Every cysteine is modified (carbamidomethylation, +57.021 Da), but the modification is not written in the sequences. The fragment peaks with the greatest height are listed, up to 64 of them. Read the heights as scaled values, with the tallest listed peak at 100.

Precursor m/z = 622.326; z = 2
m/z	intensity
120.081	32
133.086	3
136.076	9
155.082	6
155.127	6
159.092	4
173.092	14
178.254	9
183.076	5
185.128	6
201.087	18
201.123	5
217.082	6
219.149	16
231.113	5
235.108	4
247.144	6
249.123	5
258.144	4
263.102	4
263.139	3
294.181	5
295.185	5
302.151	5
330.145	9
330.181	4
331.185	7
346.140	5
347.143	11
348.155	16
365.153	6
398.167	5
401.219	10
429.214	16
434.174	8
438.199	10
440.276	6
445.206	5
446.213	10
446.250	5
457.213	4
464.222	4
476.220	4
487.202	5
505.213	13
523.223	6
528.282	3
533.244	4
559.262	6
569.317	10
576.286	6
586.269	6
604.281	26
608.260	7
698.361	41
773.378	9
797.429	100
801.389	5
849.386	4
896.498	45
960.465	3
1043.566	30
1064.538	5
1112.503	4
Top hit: EAFVVEEWVK(+8)
Confidence in the match: 99%
Alternatives: none
Chemical formula: C53[13C]6H86N10[15N]2O17
Share of listed intensity explained: 56%
Bonds covered: 7 of 9
Protein: Coatomer subunit beta' (COPB2, P35606)
Protein positions: 803-812
Fragment assignments: 797.429 -> y6, 896.498 -> y7, 698.361 -> y5, 120.081 -> F immonium, 1043.566 -> y8, 201.087 -> b2, 348.155 -> b3, 429.214 -> b4-H2O, 219.149 -> internal FV-CO, 173.092 -> a2, 569.317 -> y4, 330.145 -> b3-H2O, 155.127 -> y1, 440.276 -> y3, 247.144 -> internal FV, 183.076 -> b2-H2O, 159.092 -> W immonium, 528.282 -> b5-H2O

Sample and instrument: Sample from Homo sapiens. The study identifies proteins that interact with PD-1 in Jurkat T cells expressing Twin-Strep-tagged PD-1 after contact with SILAC heavy-labelled Raji B cells, expressing or lacking PD-L1, that present the superantigen SEE. Cells were analysed before stimulation and after 2 min of stimulation, in three independent replicates. Jurkat-PD-1-OST cells mixed with SILAC heavy (Lys8/Arg10) Raji cells plus SEE, lysed in n-dodecyl-β-maltoside, Strep-Tactin affinity purification, trypsin digestion; Orbitrap Fusion Lumos HCD data-dependent acquisition. Experimental condition: strain: Jurkat T cells with heavy-labelled Raji B cells; material: PD-1-OST affinity-purified complexes from cell lysate; extract: Strep-Tactin affinity purification. Proteolysis: trypsin. The measurements were made on Orbitrap Fusion Lumos. Fragment peaks have been charge-reduced to 1+ wherever their charge could be determined.